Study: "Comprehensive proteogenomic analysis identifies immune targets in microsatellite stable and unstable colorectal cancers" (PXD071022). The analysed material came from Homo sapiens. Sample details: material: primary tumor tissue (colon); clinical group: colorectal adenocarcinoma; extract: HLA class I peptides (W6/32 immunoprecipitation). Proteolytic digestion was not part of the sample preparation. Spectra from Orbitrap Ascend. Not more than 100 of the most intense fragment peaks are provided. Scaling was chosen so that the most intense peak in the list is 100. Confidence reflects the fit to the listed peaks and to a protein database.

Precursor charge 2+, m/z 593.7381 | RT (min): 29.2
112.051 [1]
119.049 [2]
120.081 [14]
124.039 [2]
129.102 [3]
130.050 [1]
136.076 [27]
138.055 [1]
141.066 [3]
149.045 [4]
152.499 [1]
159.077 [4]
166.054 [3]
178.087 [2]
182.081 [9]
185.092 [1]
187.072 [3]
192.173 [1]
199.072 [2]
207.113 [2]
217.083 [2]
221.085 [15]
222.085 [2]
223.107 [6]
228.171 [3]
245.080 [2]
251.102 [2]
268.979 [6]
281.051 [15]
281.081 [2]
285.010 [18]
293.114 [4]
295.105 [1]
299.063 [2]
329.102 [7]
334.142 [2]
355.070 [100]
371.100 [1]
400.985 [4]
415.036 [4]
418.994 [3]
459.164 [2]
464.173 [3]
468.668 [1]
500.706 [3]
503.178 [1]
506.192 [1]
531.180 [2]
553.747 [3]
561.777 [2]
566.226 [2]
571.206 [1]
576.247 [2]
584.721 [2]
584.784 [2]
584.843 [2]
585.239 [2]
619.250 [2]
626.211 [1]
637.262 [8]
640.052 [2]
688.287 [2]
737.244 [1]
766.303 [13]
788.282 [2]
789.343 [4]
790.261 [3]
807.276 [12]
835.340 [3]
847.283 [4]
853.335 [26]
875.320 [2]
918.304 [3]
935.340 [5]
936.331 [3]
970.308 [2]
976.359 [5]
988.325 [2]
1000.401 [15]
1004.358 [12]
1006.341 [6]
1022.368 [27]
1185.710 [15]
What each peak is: {"120.081": "imm F", "159.077": "a2", "166.054": "y1", "187.072": "b2", "217.083": "y2-CH4SO", "281.081": "y2", "334.142": "b3", "500.706": "y8^2+", "566.226": "y4", "619.250": "y5-H2O", "637.262": "y5", "766.303": "y6", "789.343": "y7-CH4SO", "853.335": "y7", "1000.401": "y8"}
Candidate: GEFSEAREDM[Oxidation]
Probability correct: 99%
Competing matches: none in contention
Molecular formula: C47H71N13O21S; Precursor mass error: +0.7 ppm; Share of listed intensity explained: 20%; Bond coverage: 7 of 9; Observed mass: 1185.462 Da; Order taken from the database: G1-E2, R7-E8